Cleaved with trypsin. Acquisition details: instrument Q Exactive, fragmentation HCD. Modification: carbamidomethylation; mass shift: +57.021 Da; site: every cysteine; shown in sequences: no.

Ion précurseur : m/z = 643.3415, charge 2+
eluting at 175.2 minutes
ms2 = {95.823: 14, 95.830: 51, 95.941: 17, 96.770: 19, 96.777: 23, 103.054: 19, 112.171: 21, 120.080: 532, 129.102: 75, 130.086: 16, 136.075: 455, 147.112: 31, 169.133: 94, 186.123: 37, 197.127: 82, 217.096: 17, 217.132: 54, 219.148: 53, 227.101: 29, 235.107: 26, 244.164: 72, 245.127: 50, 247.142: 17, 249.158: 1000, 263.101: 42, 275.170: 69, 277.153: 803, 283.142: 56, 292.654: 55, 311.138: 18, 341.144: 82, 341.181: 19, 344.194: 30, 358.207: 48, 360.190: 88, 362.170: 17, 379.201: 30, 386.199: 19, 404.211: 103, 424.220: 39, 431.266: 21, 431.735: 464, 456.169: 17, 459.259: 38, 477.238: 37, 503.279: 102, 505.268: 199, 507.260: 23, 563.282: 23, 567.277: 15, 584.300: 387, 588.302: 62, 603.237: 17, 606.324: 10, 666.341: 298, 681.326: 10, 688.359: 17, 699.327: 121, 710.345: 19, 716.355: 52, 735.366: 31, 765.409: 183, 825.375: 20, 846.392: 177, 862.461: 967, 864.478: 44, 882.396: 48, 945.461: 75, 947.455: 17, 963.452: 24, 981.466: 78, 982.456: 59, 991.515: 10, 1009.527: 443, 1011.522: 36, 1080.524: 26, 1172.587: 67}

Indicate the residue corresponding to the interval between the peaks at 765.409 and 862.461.
Gap: 97.052 | Match: proline (P) | Residue mass: 97.053

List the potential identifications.
IYFPVYVEGAK
Probability correct: 99%

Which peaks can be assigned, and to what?
y1 (147.112), y3 (275.170), y4 (404.211), y5 (503.279), y6 (666.341), y7 (765.409), y8 (862.461), y8(2+) (431.735), y9 (1009.527), y9(2+) (505.268), y10 (1172.587), b2 (277.153), b3 (424.220), y1-H2O (129.102), y1-NH3 (130.086), y4-H2O (386.199), y9-H2O (991.515), a2 (249.158), int PV-CO (169.133), int PV (197.127), int FP-CO (217.132), int FP (245.127), int YF-CO (283.142), int YF (311.138), int FPV (344.194), int PVY (360.190), int PVYV (459.259), int YFPV (507.260), int PVYVE (588.302), F immonium (120.080), Y immonium (136.075)